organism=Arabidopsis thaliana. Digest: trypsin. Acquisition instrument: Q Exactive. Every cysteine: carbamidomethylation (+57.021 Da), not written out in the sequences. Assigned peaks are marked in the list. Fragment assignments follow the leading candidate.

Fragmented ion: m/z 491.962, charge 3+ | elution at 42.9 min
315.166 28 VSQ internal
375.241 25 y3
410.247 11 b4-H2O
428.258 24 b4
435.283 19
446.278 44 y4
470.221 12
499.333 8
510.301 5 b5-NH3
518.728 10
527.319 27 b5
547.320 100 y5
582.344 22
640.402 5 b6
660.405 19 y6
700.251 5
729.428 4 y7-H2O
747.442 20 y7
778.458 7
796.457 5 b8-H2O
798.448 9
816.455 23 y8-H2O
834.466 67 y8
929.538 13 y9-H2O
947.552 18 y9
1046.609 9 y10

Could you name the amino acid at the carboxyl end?
Residue: arginine (R).

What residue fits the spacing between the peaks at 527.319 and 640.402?
The match is leucine or isoleucine (L/I): gap 113.083, residue mass 113.084.

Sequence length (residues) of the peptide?
Residue count: 14.

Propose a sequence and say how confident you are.
LVSQVISSLTASLR 99%

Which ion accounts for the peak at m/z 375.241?
It is y3 at m/z 375.241: the last 3 residues (SLR), charge 1+.

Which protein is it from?
Tubulin alpha-2 chain (TUBA2, B9DGT7), residues 230 to 243 (not unique: other genes encoding it, 3).

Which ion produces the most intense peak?
The identity of the m/z 547.320 peak is y5: the last 5 residues (TASLR), charge 1+.

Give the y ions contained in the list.
y3, y4, y5, y6, y7, y8, y9 and y10.